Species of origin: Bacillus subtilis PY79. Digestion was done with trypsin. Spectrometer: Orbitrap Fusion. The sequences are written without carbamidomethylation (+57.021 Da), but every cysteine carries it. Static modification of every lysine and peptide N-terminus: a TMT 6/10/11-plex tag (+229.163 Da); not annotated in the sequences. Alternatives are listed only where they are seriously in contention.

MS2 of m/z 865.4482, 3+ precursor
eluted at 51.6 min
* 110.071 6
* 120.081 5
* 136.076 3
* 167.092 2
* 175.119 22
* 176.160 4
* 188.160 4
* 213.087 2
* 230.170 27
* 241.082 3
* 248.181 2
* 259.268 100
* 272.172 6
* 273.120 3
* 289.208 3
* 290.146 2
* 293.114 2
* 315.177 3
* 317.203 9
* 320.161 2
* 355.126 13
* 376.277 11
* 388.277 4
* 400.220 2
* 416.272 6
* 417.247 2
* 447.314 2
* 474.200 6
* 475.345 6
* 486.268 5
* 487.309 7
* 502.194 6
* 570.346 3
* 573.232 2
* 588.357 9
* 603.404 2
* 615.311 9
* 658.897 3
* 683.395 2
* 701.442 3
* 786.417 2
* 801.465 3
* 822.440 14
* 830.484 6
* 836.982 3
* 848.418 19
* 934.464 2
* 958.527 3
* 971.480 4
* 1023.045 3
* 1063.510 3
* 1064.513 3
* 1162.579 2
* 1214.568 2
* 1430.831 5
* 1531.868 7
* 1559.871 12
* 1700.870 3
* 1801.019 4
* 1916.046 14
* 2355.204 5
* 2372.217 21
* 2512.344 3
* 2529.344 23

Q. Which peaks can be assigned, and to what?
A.
mz,ion
175.12,y1
290.15,y2
317.20,b1
416.27,b2
487.31,b3
588.36,b4
701.44,b5
830.48,b6
658.90,b8^2+
1430.83,b9
1559.87,b10
836.98,b11^2+
1801.02,b12
1916.05,b13
958.53,b13^2+
1023.05,b14^2+
273.12,y2-NH3
486.27,y4-CH4SO
615.31,y5-CH4SO
971.48,y8-CH4SO
1214.57,y10-CH4SO
1700.87,y12-CH4SO
570.35,b4-H2O
289.21,a1
388.28,a2
1531.87,a10
230.17,cleaved tag

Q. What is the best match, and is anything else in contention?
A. SVATIEEKNELQDEM[+15.9949]IDR
Assignment confidence: 99%

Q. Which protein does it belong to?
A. Transcription-repair-coupling factor (mfd, P37474), residues 1051 to 1068.

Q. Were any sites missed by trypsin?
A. 1 found, after K8.